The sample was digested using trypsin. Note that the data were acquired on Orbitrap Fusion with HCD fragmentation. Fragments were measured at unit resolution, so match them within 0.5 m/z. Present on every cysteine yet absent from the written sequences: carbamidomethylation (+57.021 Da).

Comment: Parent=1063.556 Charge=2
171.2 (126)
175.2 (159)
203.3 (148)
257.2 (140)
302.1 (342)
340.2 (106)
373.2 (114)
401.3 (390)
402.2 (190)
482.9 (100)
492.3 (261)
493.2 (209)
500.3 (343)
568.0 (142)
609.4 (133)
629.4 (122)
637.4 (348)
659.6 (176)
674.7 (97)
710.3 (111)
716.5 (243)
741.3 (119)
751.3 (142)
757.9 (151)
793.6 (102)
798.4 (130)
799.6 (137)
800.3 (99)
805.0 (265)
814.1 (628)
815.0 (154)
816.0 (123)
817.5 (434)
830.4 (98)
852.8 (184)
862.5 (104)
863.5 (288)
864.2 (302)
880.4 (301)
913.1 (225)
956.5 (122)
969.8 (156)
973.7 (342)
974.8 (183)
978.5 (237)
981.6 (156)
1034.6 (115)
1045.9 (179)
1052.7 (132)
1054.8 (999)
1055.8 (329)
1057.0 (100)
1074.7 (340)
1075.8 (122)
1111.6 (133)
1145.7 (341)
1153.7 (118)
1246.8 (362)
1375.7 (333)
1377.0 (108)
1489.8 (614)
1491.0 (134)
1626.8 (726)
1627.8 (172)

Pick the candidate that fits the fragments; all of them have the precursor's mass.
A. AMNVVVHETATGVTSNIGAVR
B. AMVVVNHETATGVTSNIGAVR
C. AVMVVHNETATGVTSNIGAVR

C. Looking at matched b and y ions, we get 17 for A, 24 for B and 27 for C.

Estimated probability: 99%
Peak assignments: 171.2 -> b2+, 175.2 -> y1+, 257.2 -> y2-NH3+, 302.1 -> b3+, 373.2 -> a4+, 401.3 -> b4+, 500.3 -> b5+, 609.4 -> a6+, 629.4 -> y6+, 637.4 -> b6+, 716.5 -> y7+, 751.3 -> b7+, 799.6 -> y8-H2O+, 814.1 -> y16++, 817.5 -> y8+, 862.5 -> b8-H2O+, 863.5 -> b8-NH3+ or y17++, 880.4 -> b8+, 913.1 -> y18++, 969.8 -> y19-H2O++, 973.7 -> y10+, 974.8 -> y10+ isotope, 978.5 -> y19++, 981.6 -> b9+, 1034.6 -> b10-H2O+, 1052.7 -> b10+, 1054.8 -> precursor-H2O++, 1074.7 -> y11+, 1075.8 -> y11+ isotope, 1145.7 -> y12+, 1153.7 -> b11+, 1246.8 -> y13+, 1375.7 -> y14+, 1489.8 -> y15+, 1491.0 -> y15+ isotope, 1626.8 -> y16+, 1627.8 -> y16+ isotope